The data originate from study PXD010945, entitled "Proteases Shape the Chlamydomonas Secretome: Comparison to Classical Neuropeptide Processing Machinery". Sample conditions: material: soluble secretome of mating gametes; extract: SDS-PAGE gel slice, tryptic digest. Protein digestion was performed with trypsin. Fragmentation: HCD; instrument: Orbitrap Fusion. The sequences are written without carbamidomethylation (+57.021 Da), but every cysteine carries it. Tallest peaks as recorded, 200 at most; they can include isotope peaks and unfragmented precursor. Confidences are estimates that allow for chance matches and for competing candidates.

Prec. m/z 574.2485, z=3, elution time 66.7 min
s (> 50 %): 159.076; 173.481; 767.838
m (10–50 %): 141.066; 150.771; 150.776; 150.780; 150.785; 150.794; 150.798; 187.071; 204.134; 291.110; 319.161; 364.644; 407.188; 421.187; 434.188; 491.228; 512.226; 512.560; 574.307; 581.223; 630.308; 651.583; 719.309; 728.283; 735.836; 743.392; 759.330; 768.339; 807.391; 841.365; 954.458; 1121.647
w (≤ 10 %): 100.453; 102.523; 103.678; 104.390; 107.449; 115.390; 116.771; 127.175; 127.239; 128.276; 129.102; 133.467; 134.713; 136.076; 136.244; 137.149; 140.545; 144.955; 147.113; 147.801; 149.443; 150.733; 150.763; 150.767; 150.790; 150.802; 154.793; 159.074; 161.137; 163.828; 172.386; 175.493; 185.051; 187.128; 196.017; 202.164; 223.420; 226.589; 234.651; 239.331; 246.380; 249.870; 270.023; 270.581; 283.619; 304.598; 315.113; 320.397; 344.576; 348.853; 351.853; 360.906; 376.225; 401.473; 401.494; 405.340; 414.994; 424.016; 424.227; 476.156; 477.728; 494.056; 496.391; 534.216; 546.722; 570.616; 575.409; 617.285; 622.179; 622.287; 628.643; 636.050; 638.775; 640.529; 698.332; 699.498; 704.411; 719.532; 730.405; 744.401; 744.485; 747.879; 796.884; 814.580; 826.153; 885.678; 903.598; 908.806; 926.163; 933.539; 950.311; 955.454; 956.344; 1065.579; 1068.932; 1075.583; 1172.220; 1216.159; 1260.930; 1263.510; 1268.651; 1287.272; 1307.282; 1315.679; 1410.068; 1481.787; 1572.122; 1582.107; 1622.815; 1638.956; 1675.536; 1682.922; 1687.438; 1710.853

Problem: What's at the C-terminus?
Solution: Lysine, K.

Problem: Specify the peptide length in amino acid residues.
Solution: 15 residues.

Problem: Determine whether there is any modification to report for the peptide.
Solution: Yes, it carries oxidation on M11.

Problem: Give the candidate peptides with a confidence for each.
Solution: DAPGCHEFLLM(ox)DDGK
P(correct): 99%

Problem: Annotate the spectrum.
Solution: y1 (147.113); y2 (204.134); y3 (319.161); y4 (434.188); y5 (581.223); y7 (807.391); y8 (954.458); y12²⁺ (719.309); y13²⁺ (767.838); y13³⁺ (512.226); b2 (187.071); y1-H2O (129.102); y6-CH4SO (630.308); y7-CH4SO (743.392); y13-CH4SO²⁺ (735.836); y13-NH3²⁺ (759.330); a2 (159.076); int. PGC (315.113); int. PGCHEF (728.283); y13³⁺ M+1 (512.560); y7-CH4SO M+1 (744.401); y13²⁺ M+1 (768.339); y8 M+1 (955.454)